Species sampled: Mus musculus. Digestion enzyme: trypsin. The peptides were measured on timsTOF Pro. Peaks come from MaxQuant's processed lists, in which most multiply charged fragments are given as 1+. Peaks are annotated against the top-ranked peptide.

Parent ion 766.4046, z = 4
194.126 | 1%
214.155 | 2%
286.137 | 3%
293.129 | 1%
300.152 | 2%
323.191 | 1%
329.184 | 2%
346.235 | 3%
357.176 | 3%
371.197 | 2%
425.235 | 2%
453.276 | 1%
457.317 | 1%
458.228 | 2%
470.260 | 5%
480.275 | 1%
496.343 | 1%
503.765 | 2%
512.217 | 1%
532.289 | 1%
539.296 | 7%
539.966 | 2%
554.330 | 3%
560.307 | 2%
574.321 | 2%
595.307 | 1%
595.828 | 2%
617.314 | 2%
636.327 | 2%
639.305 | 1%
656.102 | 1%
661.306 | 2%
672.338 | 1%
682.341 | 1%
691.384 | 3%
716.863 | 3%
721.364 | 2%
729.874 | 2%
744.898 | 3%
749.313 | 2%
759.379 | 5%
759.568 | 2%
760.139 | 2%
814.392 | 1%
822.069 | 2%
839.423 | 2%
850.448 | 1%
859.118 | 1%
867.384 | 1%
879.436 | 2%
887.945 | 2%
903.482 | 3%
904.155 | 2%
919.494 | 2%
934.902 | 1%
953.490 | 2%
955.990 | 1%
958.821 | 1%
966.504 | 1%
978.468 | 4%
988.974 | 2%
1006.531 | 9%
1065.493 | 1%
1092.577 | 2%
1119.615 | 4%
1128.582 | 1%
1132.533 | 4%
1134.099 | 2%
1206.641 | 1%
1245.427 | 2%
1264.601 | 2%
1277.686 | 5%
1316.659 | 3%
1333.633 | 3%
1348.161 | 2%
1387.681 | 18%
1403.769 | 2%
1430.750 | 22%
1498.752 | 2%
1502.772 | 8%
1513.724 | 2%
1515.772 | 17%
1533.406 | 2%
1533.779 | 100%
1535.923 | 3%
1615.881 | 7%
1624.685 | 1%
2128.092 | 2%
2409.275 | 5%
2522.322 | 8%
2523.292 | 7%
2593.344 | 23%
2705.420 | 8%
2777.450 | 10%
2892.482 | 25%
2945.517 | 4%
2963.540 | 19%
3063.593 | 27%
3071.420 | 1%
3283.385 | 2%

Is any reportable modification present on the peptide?
Yes. The peptide carries the following: hydroxyisobutyrylation on K29.

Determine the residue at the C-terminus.
Leucine or isoleucine, symbol L/I.

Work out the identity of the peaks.
ion	m/z
b3+	286.137
a4+	329.184
y2+	346.235
b4+	357.176
b5+	470.260
y8++	503.765
y15+++	539.296
y4+	554.330
y9++	560.307
y10++	595.828
y5+	691.384
y7+	919.494
y8+	1006.531
y9+	1119.615
y11+	1277.686
y15+	1615.881
y24+	2522.322
y25+	2593.344
y27+	2777.450
y28+	2892.482
y29-H2O+	2945.517
y29+	2963.540

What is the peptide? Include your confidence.
VADALANAAGHLDDLPGALSALSDLHAHK[+86.0368]L (prob. 90%)

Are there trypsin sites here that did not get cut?
It has none.

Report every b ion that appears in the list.
b3, b4 and b5.

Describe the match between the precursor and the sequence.
Theoretical m/z = 766.4031, thus error = +2.0 ppm.